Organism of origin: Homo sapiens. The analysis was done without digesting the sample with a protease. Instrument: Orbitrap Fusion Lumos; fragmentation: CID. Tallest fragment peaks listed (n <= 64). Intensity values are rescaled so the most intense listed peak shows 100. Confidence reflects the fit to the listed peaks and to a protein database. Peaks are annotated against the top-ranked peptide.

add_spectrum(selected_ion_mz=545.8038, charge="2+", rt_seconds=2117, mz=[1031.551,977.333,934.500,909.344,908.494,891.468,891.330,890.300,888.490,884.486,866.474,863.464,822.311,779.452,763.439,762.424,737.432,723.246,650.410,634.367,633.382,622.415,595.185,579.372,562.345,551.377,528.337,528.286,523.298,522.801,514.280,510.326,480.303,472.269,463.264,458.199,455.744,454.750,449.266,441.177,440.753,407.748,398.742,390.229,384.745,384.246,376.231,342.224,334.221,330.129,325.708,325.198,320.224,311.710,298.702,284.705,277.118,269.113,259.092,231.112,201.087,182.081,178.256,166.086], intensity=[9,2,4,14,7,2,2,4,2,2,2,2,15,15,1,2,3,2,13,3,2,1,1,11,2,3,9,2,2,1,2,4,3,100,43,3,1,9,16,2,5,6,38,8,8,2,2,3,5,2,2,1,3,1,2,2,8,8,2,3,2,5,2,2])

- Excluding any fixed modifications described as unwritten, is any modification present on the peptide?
  The answer is no.

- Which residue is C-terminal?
  F = phenylalanine.

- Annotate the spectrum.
  166.09 = y1, 863.46 = y7, 934.50 = y8, 384.25 = b3, 298.70 = b5^2, 334.22 = b6^2, 398.74 = b7^2, 463.26 = b8^2, 277.12 = y2-H2O, 480.30 = b4-NH3, 579.37 = b5-NH3, 650.41 = b6-NH3, 325.71 = b6-NH3^2, 779.45 = b7-NH3, 390.23 = b7-NH3^2, 908.49 = b8-NH3, 454.75 = b8-NH3^2, 330.13 = internal-AEE

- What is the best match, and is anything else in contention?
  RARIVAEEF (confidence 0.99)